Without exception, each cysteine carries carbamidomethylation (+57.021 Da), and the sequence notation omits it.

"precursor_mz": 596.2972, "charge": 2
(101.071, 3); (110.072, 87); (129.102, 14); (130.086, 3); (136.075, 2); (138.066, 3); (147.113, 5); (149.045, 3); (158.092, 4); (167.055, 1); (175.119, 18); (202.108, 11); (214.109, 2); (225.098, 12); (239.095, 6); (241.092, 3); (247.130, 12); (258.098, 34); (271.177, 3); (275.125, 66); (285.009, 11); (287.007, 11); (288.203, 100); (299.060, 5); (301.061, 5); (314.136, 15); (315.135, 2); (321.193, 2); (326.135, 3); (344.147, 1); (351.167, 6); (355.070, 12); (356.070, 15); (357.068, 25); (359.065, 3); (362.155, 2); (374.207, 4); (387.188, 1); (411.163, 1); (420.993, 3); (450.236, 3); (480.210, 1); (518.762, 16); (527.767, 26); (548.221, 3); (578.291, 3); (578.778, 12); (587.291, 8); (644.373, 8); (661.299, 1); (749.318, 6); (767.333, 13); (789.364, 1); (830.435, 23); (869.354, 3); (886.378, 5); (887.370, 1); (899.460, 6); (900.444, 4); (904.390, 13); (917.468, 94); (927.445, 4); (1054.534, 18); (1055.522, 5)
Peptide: HHSGEIQDLR
Chance of being right: 99%
Calculated mass: 1190.5792 Da
Mass error: +0.5 ppm
Share of listed intensity explained: 68%
Bonds covered: 8 of 9
From protein: SUN domain-containing protein 5 (SUN5, Q8TC36)
Organism: Homo sapiens
Neutral mass: 1190.580 Da
Interpreted peaks: y1 175.119; y2 288.203; y5 644.373; y7 830.435; y8 917.468; y9 1054.534; y9++ 527.767; b2 275.125; b3 362.155; b5 548.221; b6 661.299; b7 789.364; b8 904.390; y1-NH3 158.092; y2-NH3 271.177; y8-H2O 899.460; y8-NH3 900.444; y8-H2O++ 450.236; y9-H2O++ 518.762; b3-H2O 344.147; b8-H2O 886.378; b8-NH3 887.370; a2 247.130; prec-H2O++ 587.291; internal HS 225.098; internal SGEI 387.188; internal HSGE 411.163; imm. Q 101.071; imm. H 110.072

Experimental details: The sample under study is from Homo sapiens. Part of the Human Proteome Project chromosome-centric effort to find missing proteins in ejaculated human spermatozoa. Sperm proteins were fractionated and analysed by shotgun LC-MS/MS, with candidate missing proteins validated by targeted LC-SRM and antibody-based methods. Experimental condition: material: ejaculated spermatozoa. Proteolytic enzyme: trypsin. The method of fragmentation was HCD.